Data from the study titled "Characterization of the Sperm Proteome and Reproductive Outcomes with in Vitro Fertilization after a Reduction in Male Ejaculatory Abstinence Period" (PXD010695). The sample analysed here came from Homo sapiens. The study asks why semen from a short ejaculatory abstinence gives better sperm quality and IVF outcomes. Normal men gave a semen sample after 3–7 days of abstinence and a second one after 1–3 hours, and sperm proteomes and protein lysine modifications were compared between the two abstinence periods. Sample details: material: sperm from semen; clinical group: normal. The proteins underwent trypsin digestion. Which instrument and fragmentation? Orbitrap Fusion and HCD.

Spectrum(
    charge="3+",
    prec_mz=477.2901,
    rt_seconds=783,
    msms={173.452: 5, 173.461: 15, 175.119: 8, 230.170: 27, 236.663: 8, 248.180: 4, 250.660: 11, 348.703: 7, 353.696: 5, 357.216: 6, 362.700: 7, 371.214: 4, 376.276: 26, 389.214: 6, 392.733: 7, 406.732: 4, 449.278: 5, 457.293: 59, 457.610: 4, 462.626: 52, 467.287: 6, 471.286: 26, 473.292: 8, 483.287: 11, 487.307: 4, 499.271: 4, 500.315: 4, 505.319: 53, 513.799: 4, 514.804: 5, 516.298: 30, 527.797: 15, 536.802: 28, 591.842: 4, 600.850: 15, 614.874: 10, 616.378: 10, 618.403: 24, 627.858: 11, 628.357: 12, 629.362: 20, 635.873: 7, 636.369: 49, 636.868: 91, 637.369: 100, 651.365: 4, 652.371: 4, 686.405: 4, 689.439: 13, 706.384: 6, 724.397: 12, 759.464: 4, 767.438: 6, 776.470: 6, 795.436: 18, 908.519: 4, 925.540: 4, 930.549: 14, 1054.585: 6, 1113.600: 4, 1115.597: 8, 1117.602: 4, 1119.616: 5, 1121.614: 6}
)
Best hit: (tmt)-NRPGSALEK(tmt), 99%
Molecular formula: C56[13C]8H110N16[15N]2O18; Calculated monoisotopic mass: 1428.8455 Da; Mass error: +2.1 ppm; Bond coverage: 6 of 8; From protein: Cytochrome b-c1 complex subunit 1, mitochondrial (UQCRC1, P31930); Organism: Homo sapiens; Residues the ladder does not order: N1-R2, P3-G4
Fragment assignments: y2 (505.319), cleaved tag (230.170), y1 (376.276), p-H2O+++ (471.286), y3 (618.403), b6-NH3 (795.436), b8++ (527.797), y7 (930.549), y4 (689.439), b5-NH3 (724.397), b2-NH3 (483.287), b2++ (250.660), b5-NH3++ (362.700), b8 (1054.585), y5 (776.470), b7-NH3 (908.519), y2-H2O (487.307), b5++ (371.214), b2 (500.315), b7 (925.540), b6++ (406.732)